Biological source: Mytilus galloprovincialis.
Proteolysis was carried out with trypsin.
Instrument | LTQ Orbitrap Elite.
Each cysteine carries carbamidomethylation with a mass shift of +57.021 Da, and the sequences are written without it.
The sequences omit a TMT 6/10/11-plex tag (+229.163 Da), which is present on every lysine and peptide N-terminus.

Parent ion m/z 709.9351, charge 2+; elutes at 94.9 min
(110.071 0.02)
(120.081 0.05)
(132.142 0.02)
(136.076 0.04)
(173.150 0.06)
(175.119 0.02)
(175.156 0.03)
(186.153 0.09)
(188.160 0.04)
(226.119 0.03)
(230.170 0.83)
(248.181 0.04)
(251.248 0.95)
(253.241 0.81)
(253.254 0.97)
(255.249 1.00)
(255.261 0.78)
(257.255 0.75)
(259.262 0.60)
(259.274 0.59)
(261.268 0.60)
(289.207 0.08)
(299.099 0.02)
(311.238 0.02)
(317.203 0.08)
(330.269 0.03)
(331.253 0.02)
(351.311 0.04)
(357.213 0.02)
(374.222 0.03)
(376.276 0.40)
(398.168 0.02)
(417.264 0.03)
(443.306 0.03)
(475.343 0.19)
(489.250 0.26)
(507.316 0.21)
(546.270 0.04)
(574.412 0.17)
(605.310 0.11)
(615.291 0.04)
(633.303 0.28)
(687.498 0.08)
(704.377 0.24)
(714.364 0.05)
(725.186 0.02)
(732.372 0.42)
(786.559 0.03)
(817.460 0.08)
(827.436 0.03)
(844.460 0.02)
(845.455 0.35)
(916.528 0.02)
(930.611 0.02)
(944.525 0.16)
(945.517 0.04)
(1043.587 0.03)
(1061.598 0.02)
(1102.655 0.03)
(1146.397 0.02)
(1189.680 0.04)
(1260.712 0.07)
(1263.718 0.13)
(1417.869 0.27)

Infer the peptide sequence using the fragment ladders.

The precursor ion (m/z 709.9351, charge 2+) has a neutral mass of 1417.856 Da.

y series read C-terminus first; origin at water plus a proton (19.018):
y1 376.276: +357.258 = K(+229.16)
y2 475.343: +99.067 = V
y3 574.412: +99.069 = V
y4 687.498: +113.086 = L/I
y5 786.559: +99.061 = V
y7 930.611: +144.052 = tentatively G + S, order unknown
y9 1102.655: +172.044 = tentatively D + G, order unknown
Interval from the last y ion to the full peptide (MH+): 316.21 = S with the terminal +229.16

b series | from N-terminus | start H+ (1.007):
b1 317.203: +316.196 = S with the terminal +229.16
b2 374.222: +57.019 = G
b3 489.250: +115.028 = D
b4 546.270: +57.020 = G
b5 633.303: +87.033 = S
b6 732.372: +99.069 = V
b7 845.455: +113.083 = L/I
b8 944.525: +99.070 = V
b9 1043.587: +99.062 = V
Mass difference, last b ion to MH+ minus H2O: 357.27 = K(+229.16)

Result: SGDGSVIVVK, 1417.855 Da (calculated). These steps cannot tell L from I.

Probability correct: 0.99
Ion assignments: whole tag (230.170); a1 (289.207); b1 (317.203); internal GSVI (357.213); b2 (374.222); y1 (376.276); y2 (475.343); b3 (489.250); b4 (546.270); y3 (574.412); a5 (605.310); b5-H2O (615.291); b5 (633.303); y4 (687.498); a6 (704.377); b6-H2O (714.364); b6 (732.372); y5 (786.559); a7 (817.460); b7-H2O (827.436); b7 (845.455); a8 (916.528); y7 (930.611); b8 (944.525); b9 (1043.587); y9 (1102.655)